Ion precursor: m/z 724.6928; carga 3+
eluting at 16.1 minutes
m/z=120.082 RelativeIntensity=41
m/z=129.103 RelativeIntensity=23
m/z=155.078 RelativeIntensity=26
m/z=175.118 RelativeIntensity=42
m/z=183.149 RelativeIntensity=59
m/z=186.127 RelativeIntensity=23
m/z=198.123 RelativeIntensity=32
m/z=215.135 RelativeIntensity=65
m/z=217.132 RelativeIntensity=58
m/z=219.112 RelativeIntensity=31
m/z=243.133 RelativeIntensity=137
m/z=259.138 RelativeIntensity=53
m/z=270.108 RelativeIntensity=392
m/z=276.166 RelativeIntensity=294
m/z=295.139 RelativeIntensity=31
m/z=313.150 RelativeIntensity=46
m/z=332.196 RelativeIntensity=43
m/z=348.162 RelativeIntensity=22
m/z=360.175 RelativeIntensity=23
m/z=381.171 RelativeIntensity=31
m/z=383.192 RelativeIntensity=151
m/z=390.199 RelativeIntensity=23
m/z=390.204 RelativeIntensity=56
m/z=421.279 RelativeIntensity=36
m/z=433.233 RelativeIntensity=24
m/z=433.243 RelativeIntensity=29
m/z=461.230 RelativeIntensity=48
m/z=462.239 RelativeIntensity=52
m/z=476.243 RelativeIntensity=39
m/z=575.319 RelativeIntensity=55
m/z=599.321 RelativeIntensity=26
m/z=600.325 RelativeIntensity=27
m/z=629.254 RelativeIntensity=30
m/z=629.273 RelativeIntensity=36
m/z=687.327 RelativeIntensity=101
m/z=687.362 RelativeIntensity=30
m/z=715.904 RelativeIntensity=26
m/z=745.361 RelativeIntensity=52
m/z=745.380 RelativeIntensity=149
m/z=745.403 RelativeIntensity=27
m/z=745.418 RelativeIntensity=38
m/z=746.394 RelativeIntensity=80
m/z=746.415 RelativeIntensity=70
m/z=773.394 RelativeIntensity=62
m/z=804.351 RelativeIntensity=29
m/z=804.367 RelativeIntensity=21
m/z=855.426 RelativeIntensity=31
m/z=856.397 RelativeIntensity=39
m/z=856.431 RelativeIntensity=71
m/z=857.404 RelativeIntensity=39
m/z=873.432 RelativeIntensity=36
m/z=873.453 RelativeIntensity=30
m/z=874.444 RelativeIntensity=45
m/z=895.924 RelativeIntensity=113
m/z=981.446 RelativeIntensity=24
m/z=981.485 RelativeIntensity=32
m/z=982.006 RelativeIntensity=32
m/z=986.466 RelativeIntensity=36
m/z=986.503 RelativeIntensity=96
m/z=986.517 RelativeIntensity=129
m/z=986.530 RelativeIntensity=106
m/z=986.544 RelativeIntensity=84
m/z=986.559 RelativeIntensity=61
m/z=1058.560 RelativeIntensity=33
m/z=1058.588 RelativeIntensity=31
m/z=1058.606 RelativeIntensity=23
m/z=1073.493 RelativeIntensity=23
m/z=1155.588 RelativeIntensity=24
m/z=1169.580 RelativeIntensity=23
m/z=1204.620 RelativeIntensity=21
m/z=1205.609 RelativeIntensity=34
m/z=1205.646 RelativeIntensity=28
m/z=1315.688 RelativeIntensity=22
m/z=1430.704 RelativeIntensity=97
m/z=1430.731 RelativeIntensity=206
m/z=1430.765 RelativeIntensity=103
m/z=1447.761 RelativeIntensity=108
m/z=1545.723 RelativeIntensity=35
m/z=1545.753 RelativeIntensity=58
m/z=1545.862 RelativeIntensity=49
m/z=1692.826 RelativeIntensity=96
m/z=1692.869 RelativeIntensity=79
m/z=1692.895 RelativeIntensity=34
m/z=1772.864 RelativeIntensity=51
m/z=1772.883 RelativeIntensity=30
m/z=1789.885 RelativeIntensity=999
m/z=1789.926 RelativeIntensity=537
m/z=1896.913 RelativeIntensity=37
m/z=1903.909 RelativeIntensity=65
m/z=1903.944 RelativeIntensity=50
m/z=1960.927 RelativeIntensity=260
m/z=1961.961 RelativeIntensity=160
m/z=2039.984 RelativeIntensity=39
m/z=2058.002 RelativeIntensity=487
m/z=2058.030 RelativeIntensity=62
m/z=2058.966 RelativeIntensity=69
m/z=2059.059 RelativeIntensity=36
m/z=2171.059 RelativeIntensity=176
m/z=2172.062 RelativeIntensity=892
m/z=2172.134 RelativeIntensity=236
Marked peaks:
| m/z | ion |
|---|---|
| 1789.885 | y16 |
| 2172.062 | precursor |
| 270.108 | internal PGD |
| 276.166 | y2 |
| 1430.731 | y13 |
| 1961.961 | y18 |
| 383.192 | b4 |
| 986.530 | y9 |
| 1692.826 | y15 |
| 2058.966 | y19 |
| 773.394 | y14 2+ |
| 183.149 | a2 |
| 1545.753 | y14 |
| 575.319 | y5 |
| 259.138 | y2-NH3 |
| 462.239 | b5-H2O |
| 1772.864 | y16-NH3 |
| 313.150 | internal PSQ |
| 175.118 | y1 |
| 120.082 | immonium F |
| 857.404 | b8 13C |
| 476.243 | y4 |
| 856.397 | b8 |
| 1896.913 | b18 |
| 981.485 | y18 2+ |
| 295.139 | internal PSQ-H2O |
| 629.254 | internal PGDPFD |
Candidate: LPGDPFDNSSRPSQVVAETR
Assignment confidence: very strong
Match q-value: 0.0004
Protein: Elongation factor 2 (EEF2, P13639)
Protein positions: 820-839
Organism: Homo sapiens
Residues whose order the peaks leave open: G3-D4, S9-R11, P12-V15, A17-E18

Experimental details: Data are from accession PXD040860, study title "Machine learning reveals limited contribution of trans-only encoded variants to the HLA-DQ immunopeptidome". The sample comes from Homo sapiens. Recorded for this sample: run type: fraction series; strain: IHW09090; material: HLA-homozygous B lymphoblastoid cells; medium: RPMI with 15% fetal bovine serum and sodium pyruvate; extract: HLA-DQ-bound peptides (SPVL3 antibody affinity eluate); fraction: RP-HPLC fraction 20. The experiment did not involve protease digestion of the sample. Acquisition instrument: TripleTOF 5600.